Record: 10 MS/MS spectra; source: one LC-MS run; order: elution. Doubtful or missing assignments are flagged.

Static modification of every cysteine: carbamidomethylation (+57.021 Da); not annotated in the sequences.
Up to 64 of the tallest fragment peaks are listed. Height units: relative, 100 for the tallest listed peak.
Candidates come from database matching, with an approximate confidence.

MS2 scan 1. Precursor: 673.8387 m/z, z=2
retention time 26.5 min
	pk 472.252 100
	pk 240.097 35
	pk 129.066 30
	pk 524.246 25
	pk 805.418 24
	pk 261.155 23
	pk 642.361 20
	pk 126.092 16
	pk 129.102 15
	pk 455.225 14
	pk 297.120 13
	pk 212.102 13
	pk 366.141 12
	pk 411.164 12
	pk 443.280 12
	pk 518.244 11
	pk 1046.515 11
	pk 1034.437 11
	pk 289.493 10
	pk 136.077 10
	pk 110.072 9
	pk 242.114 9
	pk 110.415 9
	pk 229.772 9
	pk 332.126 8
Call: EQGNIYK[Acetyl]PNNK
Probability: 90%
Interpreted peaks:
	pk 472.252 100 y4
	pk 240.097 35 b2-H2O
	pk 129.066 30 unknown
	pk 524.246 25 b5-H2O
	pk 805.418 24 y6
	pk 261.155 23 y2
	pk 642.361 20 y5
	pk 126.092 16 Imm-K(ac)-NH3
	pk 129.102 15 y1-H2O
	pk 455.225 14 y4-NH3
	pk 297.120 13 b3-H2O
	pk 212.102 13 internal PN
	pk 366.141 12 unknown
	pk 411.164 12 b4-H2O
	pk 443.280 12 unknown
	pk 518.244 11 unknown
	pk 1046.515 11 unknown
	pk 1034.437 11 unknown
	pk 289.493 10 unknown
	pk 136.077 10 Imm-Y
	pk 110.072 9 unknown
	pk 242.114 9 unknown
	pk 110.415 9 unknown
	pk 229.772 9 unknown
	pk 332.126 8 unknown

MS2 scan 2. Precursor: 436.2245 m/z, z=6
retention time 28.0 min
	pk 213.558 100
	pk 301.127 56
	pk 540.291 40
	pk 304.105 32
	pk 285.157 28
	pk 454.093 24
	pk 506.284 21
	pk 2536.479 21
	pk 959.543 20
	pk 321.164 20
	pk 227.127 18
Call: GGK[Acetyl]MPGGPKPGGGPGMGAPGGHPKPPHR
Probability: 55%
Interpreted peaks:
	pk 213.558 100 unknown
	pk 301.127 56 unknown
	pk 540.291 40 y10(2+)
	pk 304.105 32 unknown
	pk 285.157 28 b3
	pk 454.093 24 unknown
	pk 506.284 21 y4
	pk 2536.479 21 unknown
	pk 959.543 20 unknown
	pk 321.164 20 unknown
	pk 227.127 18 unknown

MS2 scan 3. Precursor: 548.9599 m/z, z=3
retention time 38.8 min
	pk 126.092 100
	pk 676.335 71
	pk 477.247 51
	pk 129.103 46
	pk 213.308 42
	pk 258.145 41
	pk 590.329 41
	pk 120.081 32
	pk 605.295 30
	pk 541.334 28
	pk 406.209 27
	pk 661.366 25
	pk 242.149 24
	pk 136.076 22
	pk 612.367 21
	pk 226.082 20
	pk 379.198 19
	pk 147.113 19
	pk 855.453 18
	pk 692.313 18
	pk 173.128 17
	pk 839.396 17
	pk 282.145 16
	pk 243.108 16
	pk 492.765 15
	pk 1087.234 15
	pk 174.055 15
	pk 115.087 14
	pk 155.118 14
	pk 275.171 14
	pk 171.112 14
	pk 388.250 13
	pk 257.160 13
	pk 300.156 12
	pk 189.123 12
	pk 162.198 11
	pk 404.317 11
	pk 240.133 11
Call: KLEK[Acetyl]AENEALAMQK
Probability: 80%
Also possible: K[Acetyl]LEKAENEALAMQK, probability 15%
Interpreted peaks (first sequence):
	pk 126.092 100 Imm-K(ac)-NH3
	pk 676.335 71 unknown
	pk 477.247 51 y4
	pk 129.103 46 y1-H2O
	pk 213.308 42 unknown
	pk 258.145 41 y2-NH3
	pk 590.329 41 y5
	pk 120.081 32 unknown
	pk 605.295 30 unknown
	pk 541.334 28 b4
	pk 406.209 27 y3
	pk 661.366 25 y6
	pk 242.149 24 unknown
	pk 136.076 22 unknown
	pk 612.367 21 b5
	pk 226.082 20 unknown
	pk 379.198 19 unknown
	pk 147.113 19 y1
	pk 855.453 18 b7
	pk 692.313 18 unknown
	pk 173.128 17 unknown
	pk 839.396 17 unknown
	pk 282.145 16 unknown
	pk 243.108 16 unknown
	pk 492.765 15 unknown
	pk 1087.234 15 unknown
	pk 174.055 15 unknown
	pk 115.087 14 unknown
	pk 155.118 14 unknown
	pk 275.171 14 y2
	pk 171.112 14 unknown
	pk 388.250 13 unknown
	pk 257.160 13 y2-H2O
	pk 300.156 12 unknown
	pk 189.123 12 unknown
	pk 162.198 11 unknown
	pk 404.317 11 unknown
	pk 240.133 11 unknown

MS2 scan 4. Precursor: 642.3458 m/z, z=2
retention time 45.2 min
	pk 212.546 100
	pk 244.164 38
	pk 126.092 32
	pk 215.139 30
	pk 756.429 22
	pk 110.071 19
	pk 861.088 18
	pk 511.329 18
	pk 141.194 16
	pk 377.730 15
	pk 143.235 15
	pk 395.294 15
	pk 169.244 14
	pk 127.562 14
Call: LEDK[Acetyl]SASPGLPK
Probability: 80%
Also possible: [Acetyl]-LEDKSASPGLPK, probability 5%
Interpreted peaks (first sequence):
	pk 212.546 100 unknown
	pk 244.164 38 y2
	pk 126.092 32 Imm-K(ac)-NH3
	pk 215.139 30 a2
	pk 756.429 22 y8
	pk 110.071 19 unknown
	pk 861.088 18 unknown
	pk 511.329 18 y5
	pk 141.194 16 unknown
	pk 377.730 15 unknown
	pk 143.235 15 unknown
	pk 395.294 15 unknown
	pk 169.244 14 unknown
	pk 127.562 14 unknown

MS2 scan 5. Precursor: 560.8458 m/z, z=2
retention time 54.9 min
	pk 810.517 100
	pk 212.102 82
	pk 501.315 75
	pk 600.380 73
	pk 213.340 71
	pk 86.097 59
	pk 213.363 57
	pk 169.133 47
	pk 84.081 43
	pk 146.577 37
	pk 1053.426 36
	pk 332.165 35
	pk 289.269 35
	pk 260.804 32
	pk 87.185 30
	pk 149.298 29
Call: VPNPIVGVK[Acetyl]R
Probability: 90%
Interpreted peaks:
	pk 810.517 100 y7
	pk 212.102 82 internal PN
	pk 501.315 75 y4
	pk 600.380 73 y5
	pk 213.340 71 unknown
	pk 86.097 59 Imm-L/I
	pk 213.363 57 unknown
	pk 169.133 47 a2
	pk 84.081 43 unknown
	pk 146.577 37 unknown
	pk 1053.426 36 unknown
	pk 332.165 35 unknown
	pk 289.269 35 unknown
	pk 260.804 32 unknown
	pk 87.185 30 unknown
	pk 149.298 29 unknown

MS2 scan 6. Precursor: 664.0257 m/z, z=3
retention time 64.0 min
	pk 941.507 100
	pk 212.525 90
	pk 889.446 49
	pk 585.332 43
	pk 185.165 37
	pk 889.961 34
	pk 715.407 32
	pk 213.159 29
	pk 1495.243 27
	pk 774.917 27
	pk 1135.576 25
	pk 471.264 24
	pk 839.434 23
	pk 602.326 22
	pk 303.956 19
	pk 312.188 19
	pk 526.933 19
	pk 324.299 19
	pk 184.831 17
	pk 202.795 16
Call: VLTEK[Acetyl]ELGHPEIGDAIAR
Probability: 90%
Interpreted peaks:
	pk 941.507 100 y9
	pk 212.525 90 unknown
	pk 889.446 49 y16(2+)
	pk 585.332 43 unknown
	pk 185.165 37 a2
	pk 889.961 34 unknown
	pk 715.407 32 y7
	pk 213.159 29 b2
	pk 1495.243 27 unknown
	pk 774.917 27 unknown
	pk 1135.576 25 y11
	pk 471.264 24 y9(2+)
	pk 839.434 23 unknown
	pk 602.326 22 y6
	pk 303.956 19 unknown
	pk 312.188 19 unknown
	pk 526.933 19 unknown
	pk 324.299 19 unknown
	pk 184.831 17 unknown
	pk 202.795 16 unknown

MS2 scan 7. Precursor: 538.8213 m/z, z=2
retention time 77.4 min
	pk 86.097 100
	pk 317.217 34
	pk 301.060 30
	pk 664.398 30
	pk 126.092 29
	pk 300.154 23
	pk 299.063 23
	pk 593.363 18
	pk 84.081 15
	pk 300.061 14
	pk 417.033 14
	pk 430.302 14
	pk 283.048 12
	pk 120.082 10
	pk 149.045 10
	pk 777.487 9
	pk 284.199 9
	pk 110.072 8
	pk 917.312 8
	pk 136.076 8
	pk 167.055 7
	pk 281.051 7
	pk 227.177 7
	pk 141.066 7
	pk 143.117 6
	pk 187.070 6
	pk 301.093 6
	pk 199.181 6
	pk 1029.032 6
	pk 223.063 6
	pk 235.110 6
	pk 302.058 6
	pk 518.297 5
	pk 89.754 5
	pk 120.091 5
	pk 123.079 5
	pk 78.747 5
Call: ADLIAYLK[Acetyl]K
Probability: 65%
Also possible: ADLIAYLKK[Acetyl], probability 35%
Interpreted peaks (first sequence):
	pk 86.097 100 Imm-L/I
	pk 317.217 34 y2
	pk 301.060 30 unknown
	pk 664.398 30 y5
	pk 126.092 29 Imm-K(ac)-NH3
	pk 300.154 23 b3
	pk 299.063 23 unknown
	pk 593.363 18 y4
	pk 84.081 15 Imm-K-NH3
	pk 300.061 14 unknown
	pk 417.033 14 unknown
	pk 430.302 14 y3
	pk 283.048 12 unknown
	pk 120.082 10 unknown
	pk 149.045 10 unknown
	pk 777.487 9 y6
	pk 284.199 9 unknown
	pk 110.072 8 unknown
	pk 917.312 8 unknown
	pk 136.076 8 Imm-Y
	pk 167.055 7 unknown
	pk 281.051 7 unknown
	pk 227.177 7 internal LI
	pk 141.066 7 unknown
	pk 143.117 6 Imm-K(ac)
	pk 187.070 6 b2
	pk 301.093 6 unknown
	pk 199.181 6 internal LI-CO
	pk 1029.032 6 unknown
	pk 223.063 6 unknown
	pk 235.110 6 unknown
	pk 302.058 6 unknown
	pk 518.297 5 internal AYLK[Acetyl]
	pk 89.754 5 unknown
	pk 120.091 5 unknown
	pk 123.079 5 unknown
	pk 78.747 5 unknown

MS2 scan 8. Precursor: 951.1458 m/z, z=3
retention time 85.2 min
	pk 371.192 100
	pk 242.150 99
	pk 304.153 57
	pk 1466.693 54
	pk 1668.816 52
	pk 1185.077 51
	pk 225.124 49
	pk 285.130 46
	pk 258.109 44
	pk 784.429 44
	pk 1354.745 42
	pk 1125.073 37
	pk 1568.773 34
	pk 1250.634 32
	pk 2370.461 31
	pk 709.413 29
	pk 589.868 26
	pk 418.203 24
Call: IQEITEQLDITTSEYEKEK[Acetyl]LNER
Probability: 50%
Also possible: IQEITEQLDITTSEYEK[Acetyl]EKLNER, probability 40%
Interpreted peaks (first sequence):
	pk 371.192 100 b3
	pk 242.150 99 b2
	pk 304.153 57 unknown
	pk 1466.693 54 y11
	pk 1668.816 52 y13
	pk 1185.077 51 unknown
	pk 225.124 49 b2-NH3
	pk 285.130 46 unknown
	pk 258.109 44 internal QE
	pk 784.429 44 unknown
	pk 1354.745 42 unknown
	pk 1125.073 37 unknown
	pk 1568.773 34 unknown
	pk 1250.634 32 y9
	pk 2370.461 31 unknown
	pk 709.413 29 unknown
	pk 589.868 26 unknown
	pk 418.203 24 y3

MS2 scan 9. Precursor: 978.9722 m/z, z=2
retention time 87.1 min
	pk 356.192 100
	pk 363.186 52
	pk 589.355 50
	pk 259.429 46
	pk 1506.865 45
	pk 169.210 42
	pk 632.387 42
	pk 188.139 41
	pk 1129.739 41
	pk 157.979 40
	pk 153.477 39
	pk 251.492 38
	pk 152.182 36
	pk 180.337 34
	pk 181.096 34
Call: GQK[Acetyl]CEFQDAYVLLSEK
Probability: 60%
Interpreted peaks:
	pk 356.192 100 b3
	pk 363.186 52 y3
	pk 589.355 50 y5
	pk 259.429 46 unknown
	pk 1506.865 45 unknown
	pk 169.210 42 unknown
	pk 632.387 42 unknown
	pk 188.139 41 unknown
	pk 1129.739 41 unknown
	pk 157.979 40 unknown
	pk 153.477 39 unknown
	pk 251.492 38 unknown
	pk 152.182 36 unknown
	pk 180.337 34 unknown
	pk 181.096 34 unknown

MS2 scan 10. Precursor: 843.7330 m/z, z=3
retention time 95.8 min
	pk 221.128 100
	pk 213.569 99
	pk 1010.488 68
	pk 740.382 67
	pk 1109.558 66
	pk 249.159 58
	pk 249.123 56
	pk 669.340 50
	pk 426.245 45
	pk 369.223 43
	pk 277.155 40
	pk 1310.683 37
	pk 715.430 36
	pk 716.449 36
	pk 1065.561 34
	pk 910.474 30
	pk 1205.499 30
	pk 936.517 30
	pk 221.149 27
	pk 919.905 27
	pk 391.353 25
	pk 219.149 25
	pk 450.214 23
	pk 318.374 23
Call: TFTDHMLMVEWNNK[Acetyl]AGWGPPR
Probability: 90%
Interpreted peaks:
	pk 221.128 100 a2
	pk 213.569 99 unknown
	pk 1010.488 68 unknown
	pk 740.382 67 y7
	pk 1109.558 66 unknown
	pk 249.159 58 unknown
	pk 249.123 56 b2
	pk 669.340 50 y6
	pk 426.245 45 y4
	pk 369.223 43 y3
	pk 277.155 40 unknown
	pk 1310.683 37 unknown
	pk 715.430 36 unknown
	pk 716.449 36 unknown
	pk 1065.561 34 unknown
	pk 910.474 30 y8
	pk 1205.499 30 unknown
	pk 936.517 30 unknown
	pk 221.149 27 unknown
	pk 919.905 27 unknown
	pk 391.353 25 unknown
	pk 219.149 25 unknown
	pk 450.214 23 unknown
	pk 318.374 23 unknown

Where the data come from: The specimen is from Mus musculus. Conditions of this sample: strain: 3T3-L1; material: differentiating adipocyte cells; extract: acetyl-lysine peptide immunoaffinity enrichment. The protease used was trypsin. Instrument | Q Exactive HF.